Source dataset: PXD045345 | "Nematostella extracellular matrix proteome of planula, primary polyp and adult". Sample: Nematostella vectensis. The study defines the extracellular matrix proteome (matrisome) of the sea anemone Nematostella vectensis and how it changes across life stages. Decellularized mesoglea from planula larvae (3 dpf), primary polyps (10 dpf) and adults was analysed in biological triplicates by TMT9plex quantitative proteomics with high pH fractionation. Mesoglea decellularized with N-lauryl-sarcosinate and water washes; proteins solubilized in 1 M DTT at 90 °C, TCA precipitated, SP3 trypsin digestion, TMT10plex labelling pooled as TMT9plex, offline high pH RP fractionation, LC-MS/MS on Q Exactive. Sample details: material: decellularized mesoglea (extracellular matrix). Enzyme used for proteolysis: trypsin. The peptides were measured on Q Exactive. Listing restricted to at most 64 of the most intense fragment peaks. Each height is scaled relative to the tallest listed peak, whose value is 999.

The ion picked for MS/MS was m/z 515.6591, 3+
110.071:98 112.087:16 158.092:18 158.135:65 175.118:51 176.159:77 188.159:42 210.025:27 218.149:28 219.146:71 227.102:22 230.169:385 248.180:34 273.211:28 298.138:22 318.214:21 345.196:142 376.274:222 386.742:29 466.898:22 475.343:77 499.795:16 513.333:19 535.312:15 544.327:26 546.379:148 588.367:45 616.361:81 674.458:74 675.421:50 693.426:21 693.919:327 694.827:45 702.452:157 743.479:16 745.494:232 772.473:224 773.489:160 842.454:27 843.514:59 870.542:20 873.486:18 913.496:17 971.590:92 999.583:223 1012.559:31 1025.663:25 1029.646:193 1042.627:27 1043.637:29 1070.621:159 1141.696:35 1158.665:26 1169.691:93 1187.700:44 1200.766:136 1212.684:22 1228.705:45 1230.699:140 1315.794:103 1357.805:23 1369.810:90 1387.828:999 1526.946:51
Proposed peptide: [TMT6plex]-DK[TMT6plex]APEAVK[TMT6plex]
Confidence: 99%
Other contenders: n/a
Elemental formula: C61[13C]12H124N13[15N]3O19
Precursor mass error: +0.8 ppm
Intensity explained: 48%
Bond coverage: 7 of 7
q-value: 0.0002
Order not shown by the fragments: none
Matched peaks: y1 = 376.274, y2 = 475.343, y3 = 546.379, y4 = 675.421, y5 = 772.473, y5++ = 386.742, y6 = 843.514, y7 = 1200.766, b1 = 345.196, b2 = 702.452, b3 = 773.489, b4 = 870.542, b5 = 999.583, b6 = 1070.621, b7 = 1169.691, a2 = 674.458, a3 = 745.494, a5 = 971.590, a6 = 1042.627, a7 = 1141.696, internal-APE = 298.138, tag ion = 230.169, a6 M+1 = 1043.637